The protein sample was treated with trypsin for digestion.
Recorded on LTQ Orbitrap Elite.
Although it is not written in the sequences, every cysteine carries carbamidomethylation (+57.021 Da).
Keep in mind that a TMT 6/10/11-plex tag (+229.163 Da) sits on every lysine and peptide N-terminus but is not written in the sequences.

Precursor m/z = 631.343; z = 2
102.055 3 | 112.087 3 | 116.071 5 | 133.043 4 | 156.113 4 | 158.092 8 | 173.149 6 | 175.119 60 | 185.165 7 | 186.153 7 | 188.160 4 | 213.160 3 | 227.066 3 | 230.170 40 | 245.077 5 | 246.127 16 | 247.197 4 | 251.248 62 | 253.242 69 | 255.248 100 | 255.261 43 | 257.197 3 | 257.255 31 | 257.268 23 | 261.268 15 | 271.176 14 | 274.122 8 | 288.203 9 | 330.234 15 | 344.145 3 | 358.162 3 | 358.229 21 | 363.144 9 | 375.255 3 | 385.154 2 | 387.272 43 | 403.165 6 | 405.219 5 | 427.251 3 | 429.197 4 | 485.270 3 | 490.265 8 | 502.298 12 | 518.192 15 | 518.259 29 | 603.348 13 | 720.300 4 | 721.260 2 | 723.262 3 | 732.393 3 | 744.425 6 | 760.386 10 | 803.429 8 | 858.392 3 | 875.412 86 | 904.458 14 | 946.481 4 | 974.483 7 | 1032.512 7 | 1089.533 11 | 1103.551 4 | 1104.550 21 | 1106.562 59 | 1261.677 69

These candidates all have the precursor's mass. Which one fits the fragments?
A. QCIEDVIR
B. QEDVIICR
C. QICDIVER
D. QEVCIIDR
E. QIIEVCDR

Candidate A.

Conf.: very strong
Annotated peaks: {"y1+": 175.119, "y2+": 288.203, "y3+": 387.272, "y4+": 502.298, "y6+": 744.425, "y7+": 904.458, "b1+": 358.229, "b2+": 518.259, "b4+": 760.386, "b5+": 875.412, "b6+": 974.483, "y1-NH3+": 158.092, "y2-NH3+": 271.176, "y4-NH3+": 485.270, "b5-NH3+": 858.392, "a1+": 330.234, "a2+": 490.265, "a3+": 603.348, "a4+": 732.393, "a6+": 946.481, "prec+": 1261.677, "int. EDV": 344.145, "int. IED": 358.162, "int. CIE-H2O": 385.154, "int. CIE": 403.165, "int. CIED": 518.192, "immonium E": 102.055, "immonium R-NH3": 112.087, "immonium C(cam)": 133.043, "intact tag": 230.170}